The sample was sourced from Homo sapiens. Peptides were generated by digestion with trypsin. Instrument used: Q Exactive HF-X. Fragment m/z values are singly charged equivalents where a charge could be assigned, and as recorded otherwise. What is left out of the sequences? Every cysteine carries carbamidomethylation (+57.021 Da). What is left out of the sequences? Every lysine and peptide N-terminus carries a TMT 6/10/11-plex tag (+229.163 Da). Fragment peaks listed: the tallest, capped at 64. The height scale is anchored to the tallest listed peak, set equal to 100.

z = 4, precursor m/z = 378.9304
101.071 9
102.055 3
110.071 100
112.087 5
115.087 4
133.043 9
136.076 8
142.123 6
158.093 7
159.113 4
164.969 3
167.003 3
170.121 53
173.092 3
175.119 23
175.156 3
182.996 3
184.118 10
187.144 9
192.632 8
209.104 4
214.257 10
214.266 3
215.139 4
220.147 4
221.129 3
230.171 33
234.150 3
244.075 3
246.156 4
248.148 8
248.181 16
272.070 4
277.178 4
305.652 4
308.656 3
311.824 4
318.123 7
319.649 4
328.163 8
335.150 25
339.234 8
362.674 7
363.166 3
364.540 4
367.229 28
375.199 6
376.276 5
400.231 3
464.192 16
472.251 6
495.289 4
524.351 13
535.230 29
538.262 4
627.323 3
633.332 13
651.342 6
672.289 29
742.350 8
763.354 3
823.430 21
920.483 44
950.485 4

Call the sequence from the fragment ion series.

Precursor m/z 378.9304 at 4+ works out to 1511.692 Da neutral mass.

y ladder (C-terminus first), start = water + proton (19.018):
y1 175.119: +156.101 = R
y2 335.150: +160.031 = C(+57.02)
y3 464.192: +129.042 = E
y4 535.230: +71.038 = A
y5 672.289: +137.059 = H
MH+ - last y ion: 840.41 = a gap that this step does not resolve

b ions: N-terminus first, starting mass one proton (1.007):
b1 367.229: +366.222 = H with the terminal +229.16
b2 495.289: +128.060 = Q
b4 742.350: +247.061 = a gap that may be C(+57.02) + S (this step gives no order)

b 742.350 plus y 672.289 differs from the neutral mass plus two protons by 99.07 = V

Combined: HQ<gap 247.061>VHAECR. These steps give only the mass of each gap.

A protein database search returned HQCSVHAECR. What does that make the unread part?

The gap of 247.061 is C[Carbamidomethyl]S, calculated 247.063.
The whole peptide comes to 1511.692 Da, against 1511.692 measured.

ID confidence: very high, 99%
Peak identities:
101.071  Q immonium
102.055  E immonium
110.071  H immonium
112.087  R-NH3 immonium
133.043  C(cam) immonium
158.093  y1-NH3
175.119  y1
184.118  b1++
209.104  int HA
230.171  cleaved tag
248.148  b2++
318.123  y2-NH3
319.649  b3-NH3++
328.163  b3++
335.150  y2
339.234  a1
362.674  b4-H2O++
363.166  b4-NH3++
367.229  b1
464.192  y3
495.289  b2
535.230  y4
627.323  a3
672.289  y5
742.350  b4